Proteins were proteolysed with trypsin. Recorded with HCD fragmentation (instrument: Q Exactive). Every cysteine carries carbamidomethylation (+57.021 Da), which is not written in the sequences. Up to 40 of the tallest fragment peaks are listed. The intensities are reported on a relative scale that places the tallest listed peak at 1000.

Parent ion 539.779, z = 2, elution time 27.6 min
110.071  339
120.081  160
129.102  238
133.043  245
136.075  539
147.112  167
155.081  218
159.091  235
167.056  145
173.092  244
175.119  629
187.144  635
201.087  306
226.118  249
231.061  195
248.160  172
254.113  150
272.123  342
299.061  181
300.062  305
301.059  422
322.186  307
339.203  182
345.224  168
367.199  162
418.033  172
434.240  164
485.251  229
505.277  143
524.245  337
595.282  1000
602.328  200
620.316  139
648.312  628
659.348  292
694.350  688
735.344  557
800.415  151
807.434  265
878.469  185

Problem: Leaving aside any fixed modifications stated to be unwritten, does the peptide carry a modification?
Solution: No, nothing to report.

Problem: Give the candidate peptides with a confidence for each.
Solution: EAALVAYADR
Chance of being right: 0.99

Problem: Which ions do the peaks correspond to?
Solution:
175.119	y1
524.245	y4
595.282	y5
694.350	y6
807.434	y7
878.469	y8
201.087	b2
272.123	b3
254.113	b3-18
367.199	b4-18
173.092	a2
136.075	Imm-Y